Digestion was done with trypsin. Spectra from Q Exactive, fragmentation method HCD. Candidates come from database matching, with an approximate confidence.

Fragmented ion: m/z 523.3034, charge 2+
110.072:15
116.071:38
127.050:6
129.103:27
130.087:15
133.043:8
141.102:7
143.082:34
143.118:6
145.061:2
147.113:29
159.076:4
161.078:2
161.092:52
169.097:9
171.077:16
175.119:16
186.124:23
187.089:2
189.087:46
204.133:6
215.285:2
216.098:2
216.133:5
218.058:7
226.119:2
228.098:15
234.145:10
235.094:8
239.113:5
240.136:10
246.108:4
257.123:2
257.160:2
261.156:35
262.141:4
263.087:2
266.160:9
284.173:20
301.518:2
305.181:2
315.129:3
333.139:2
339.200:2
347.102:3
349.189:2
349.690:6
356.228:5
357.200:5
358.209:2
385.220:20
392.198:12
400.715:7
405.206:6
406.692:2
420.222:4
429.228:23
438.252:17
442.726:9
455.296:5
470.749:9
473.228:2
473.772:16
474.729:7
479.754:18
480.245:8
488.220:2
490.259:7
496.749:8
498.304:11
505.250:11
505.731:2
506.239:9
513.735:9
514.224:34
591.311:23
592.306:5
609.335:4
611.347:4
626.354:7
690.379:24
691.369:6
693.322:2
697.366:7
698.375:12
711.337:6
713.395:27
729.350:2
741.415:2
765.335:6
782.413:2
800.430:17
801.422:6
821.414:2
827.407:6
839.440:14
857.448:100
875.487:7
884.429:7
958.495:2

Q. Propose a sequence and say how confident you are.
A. VAK(cam)VTGGAASK (confidence 90%)

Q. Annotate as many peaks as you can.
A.
147.113,y1
129.103,y1-H2O
690.379,y8
591.311,y7
438.252,y9²⁺
473.772,y10²⁺
130.087,y1-NH3
234.145,y2
875.487,y9
490.259,y6
143.118,a2
216.133,y2-H2O
455.296,b4
356.228,b3
339.200,b3-NH3
305.181,y3
473.228,y6-NH3
358.209,y4-H2O
741.415,b8

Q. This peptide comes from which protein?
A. Large ribosomal subunit protein uL29 (rpl35, Q8JHJ1, Danio rerio), residues 33 to 43; the same sequence is also encoded elsewhere (other genes: 9).

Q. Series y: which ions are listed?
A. y1, y2, y3, y6, y7, y8, y9 and y10.

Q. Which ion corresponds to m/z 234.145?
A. Peak at m/z 234.145, assigned y2: the last 2 residues (SK), charge 1+.

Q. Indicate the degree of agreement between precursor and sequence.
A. We calculate m/z 523.3037, so the error is -0.5 ppm.